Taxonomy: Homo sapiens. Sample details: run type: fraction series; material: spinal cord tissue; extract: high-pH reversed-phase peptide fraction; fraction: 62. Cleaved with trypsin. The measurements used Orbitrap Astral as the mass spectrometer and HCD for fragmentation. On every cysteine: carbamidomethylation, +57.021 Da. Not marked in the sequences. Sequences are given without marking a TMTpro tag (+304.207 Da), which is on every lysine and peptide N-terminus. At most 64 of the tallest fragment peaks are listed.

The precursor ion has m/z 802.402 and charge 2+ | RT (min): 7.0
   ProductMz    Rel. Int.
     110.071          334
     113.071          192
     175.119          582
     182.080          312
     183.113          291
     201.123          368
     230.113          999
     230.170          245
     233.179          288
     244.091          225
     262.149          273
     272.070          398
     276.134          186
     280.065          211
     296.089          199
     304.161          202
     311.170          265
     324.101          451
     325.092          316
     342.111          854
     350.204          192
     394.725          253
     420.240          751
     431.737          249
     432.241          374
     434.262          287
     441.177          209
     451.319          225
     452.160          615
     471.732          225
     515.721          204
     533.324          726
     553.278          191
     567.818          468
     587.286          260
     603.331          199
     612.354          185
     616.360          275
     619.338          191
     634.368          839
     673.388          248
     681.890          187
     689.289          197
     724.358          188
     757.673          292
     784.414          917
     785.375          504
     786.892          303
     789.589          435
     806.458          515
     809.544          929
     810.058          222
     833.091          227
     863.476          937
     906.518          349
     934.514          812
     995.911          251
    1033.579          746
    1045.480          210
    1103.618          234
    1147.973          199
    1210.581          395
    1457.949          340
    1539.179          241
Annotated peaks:
y1 182.080
y2 342.111
b1 420.240
b2 533.324
b3 634.368
b5 806.458
b6 863.476
b7 934.514
b8 1033.579
y2-H2O 324.101
y3-H2O 452.160
b3-H2O 616.360
a7 906.518
internal TAG 230.113
Assignment: DLTTAGAVTQCY (confidence 0.99)
PTMs: only the fixed ones; Calculated monoisotopic mass: 1602.7884 Da; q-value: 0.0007; Cleavage: one end was not made by the enzyme